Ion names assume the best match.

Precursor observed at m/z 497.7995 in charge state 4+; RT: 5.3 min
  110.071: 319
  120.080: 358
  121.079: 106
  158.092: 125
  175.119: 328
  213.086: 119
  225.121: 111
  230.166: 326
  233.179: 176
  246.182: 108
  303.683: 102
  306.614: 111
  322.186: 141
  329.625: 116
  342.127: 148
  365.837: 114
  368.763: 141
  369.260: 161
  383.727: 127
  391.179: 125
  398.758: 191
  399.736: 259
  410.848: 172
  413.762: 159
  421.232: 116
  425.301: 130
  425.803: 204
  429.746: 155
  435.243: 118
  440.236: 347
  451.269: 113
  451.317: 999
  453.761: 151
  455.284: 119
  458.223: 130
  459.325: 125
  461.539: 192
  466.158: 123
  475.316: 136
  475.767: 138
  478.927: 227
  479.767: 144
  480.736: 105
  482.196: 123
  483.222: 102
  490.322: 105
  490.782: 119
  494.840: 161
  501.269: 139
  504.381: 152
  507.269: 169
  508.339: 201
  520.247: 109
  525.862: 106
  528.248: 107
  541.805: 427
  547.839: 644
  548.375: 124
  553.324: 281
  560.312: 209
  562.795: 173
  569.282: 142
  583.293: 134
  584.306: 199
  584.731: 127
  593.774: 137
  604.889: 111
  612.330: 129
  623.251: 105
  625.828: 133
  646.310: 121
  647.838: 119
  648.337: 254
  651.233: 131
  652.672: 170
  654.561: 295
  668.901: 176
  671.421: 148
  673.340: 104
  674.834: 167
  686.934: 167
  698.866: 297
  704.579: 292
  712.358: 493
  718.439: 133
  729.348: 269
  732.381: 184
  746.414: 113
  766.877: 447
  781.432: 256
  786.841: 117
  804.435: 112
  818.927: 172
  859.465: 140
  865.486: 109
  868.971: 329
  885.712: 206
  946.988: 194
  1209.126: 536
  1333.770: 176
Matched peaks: [(175.119, "y1"), (440.236, "y3"), (553.324, "y4"), (781.432, "y6"), (369.260, "b1++"), (425.803, "b2++"), (490.322, "b3++"), (547.839, "b4++"), (668.901, "b6++"), (718.439, "b7++"), (158.092, "y1-NH3"), (110.071, "Imm-H")]
Interpretation: [+304.2071]-K[+304.2071]LEDLEVIQHR
P(correct): 99%
Alternatives: none found
Molecular formula: C76[13C]14H152N20[15N]4O25
Matched intensity: 16%
Observed mass: 1987.169 Da
Cleavage: one end was not made by the enzyme
Order not shown by the fragments: Q9-H10

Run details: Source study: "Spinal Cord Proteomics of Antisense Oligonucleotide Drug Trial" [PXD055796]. The biological source of the sample is Homo sapiens. Digestion of the proteins employed trypsin. Recorded with HCD fragmentation (instrument: Orbitrap Astral).